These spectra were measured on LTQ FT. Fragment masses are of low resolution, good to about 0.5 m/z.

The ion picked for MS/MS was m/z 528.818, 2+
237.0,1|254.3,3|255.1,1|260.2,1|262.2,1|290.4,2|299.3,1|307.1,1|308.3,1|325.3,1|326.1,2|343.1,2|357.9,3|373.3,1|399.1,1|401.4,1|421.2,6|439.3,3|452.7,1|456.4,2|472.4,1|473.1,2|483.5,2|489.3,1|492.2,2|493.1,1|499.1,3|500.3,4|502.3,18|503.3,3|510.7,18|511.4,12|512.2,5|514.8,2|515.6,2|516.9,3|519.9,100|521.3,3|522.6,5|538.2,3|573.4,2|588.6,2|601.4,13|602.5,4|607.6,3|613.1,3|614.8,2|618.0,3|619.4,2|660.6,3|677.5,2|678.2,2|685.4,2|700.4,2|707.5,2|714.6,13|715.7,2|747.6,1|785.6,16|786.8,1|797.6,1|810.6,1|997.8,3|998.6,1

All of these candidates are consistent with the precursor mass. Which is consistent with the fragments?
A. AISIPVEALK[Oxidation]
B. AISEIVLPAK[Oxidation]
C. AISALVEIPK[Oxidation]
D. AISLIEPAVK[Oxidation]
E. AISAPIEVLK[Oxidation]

C, that is, AISALVEIPK[Oxidation]. Match counts for b and y ions: 2 for A, 5 for B, 11 for C, 3 for D and 5 for E.

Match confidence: secure, 99%
Peaks accounted for:
m/z 519.9: precursor-18(2+)
m/z 502.3: y4
m/z 785.6: y7
m/z 714.6: y6
m/z 601.4: y5
m/z 602.5: y5 iso1
m/z 357.9: y6(2+)
m/z 503.3: y4 iso1
m/z 254.3: b3-18
m/z 456.4: b5
m/z 715.7: y6 iso1
m/z 786.8: y7 iso1